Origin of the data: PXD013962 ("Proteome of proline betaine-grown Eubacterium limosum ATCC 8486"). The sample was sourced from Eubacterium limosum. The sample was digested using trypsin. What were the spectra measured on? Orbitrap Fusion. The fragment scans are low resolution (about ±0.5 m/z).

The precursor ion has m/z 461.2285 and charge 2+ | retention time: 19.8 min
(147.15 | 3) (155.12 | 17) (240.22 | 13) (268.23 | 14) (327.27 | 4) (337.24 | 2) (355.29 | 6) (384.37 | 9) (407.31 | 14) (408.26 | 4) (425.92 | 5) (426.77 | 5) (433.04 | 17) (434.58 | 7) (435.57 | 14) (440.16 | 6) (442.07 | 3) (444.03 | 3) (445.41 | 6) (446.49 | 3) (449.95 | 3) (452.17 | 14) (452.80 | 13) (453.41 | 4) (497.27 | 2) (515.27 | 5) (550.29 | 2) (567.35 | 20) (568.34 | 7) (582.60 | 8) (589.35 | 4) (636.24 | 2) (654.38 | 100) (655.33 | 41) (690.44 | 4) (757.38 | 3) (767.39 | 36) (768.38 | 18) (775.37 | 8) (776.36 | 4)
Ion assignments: {"147.15": "y1+", "155.12": "b2+", "240.22": "a3+", "268.23": "b3+", "327.27": "a4+", "337.24": "b4-H2O+", "355.29": "b4+", "384.37": "y6++", "407.31": "y3+", "408.26": "y3+ isotope", "433.04": "y7++", "452.17": "p-H2O++", "497.27": "b5-H2O+", "515.27": "b5+", "550.29": "y4-NH3+", "567.35": "y4+", "568.34": "y4+ isotope", "654.38": "y5+", "655.33": "y5+ isotope", "757.38": "b7-H2O+", "767.39": "y6+", "768.38": "y6+ isotope", "775.37": "b7+", "776.36": "b7+ isotope"}
Potential peptides:
1. GPISC(cam)PYK (0.99)
PTMs: carbamidomethylation on C5 | Theoretical neutral mass: 920.4426 Da | Bonds covered: 6 of 7 | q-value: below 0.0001 | Observed mass: 920.442 Da | Order not fixed by the main ion series: P6-Y7